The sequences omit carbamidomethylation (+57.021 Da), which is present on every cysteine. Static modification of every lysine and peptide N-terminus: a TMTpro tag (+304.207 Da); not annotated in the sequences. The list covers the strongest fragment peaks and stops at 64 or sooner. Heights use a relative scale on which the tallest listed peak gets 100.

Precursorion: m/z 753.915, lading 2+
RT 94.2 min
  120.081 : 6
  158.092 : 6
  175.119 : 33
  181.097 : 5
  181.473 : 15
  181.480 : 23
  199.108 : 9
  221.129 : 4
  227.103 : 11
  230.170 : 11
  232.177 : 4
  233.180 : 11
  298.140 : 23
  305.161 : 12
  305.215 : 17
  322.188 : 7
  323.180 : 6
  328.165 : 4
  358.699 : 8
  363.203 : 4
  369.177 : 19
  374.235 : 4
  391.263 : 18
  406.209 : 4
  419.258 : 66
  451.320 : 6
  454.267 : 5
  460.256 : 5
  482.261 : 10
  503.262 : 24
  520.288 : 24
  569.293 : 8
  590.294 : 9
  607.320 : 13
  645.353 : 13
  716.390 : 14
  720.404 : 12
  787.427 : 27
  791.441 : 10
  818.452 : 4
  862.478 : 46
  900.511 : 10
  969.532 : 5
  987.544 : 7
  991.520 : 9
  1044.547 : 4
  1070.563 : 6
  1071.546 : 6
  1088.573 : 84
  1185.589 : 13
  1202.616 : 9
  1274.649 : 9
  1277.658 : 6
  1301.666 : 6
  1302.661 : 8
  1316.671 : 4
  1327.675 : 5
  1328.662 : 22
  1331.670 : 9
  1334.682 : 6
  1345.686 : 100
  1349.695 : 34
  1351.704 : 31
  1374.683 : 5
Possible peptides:
#1 NPEAALSPTFR (99%)
Elemental formula: C61[13C]7H108N16[15N]2O20
Monoisotopic mass: 1505.8163 Da
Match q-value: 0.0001
Measured neutral mass: 1505.815 Da
Order not shown by the fragments: P8-T9
Fragment assignments: 1088.57: y10 | 419.26: b1 | 862.48: y8 | 175.12: y1 | 787.43: b5 | 520.29: y4 | 503.26: y4-NH3 | 298.14: int. PEA | 369.18: int. PEAA | 391.26: a1 | 305.22: tag ion | 716.39: b4 | 645.35: b3 | 607.32: y5 | 305.16: y2-NH3 | 720.40: y6 | 227.10: int. PE | 900.51: b6 | 482.26: int. PEAAL | 791.44: y7 | 991.52: y9 | 590.29: y5-NH3 | 199.11: int. PT | 569.29: int. PEAALS | 987.54: b7 | 322.19: y2 | 1071.55: y10-NH3 | 158.09: y1-NH3 | 120.08: immonium F | 1070.56: y10-H2O | 969.53: b7-H2O | 181.10: int. PT-H2O | 406.21: y3-NH3

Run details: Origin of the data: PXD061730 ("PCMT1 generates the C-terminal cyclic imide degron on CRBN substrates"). Organisms in this study: Homo sapiens and Mus musculus. The proteins had been digested by trypsin. MS2 spectra: HCD, acquired on Orbitrap Eclipse.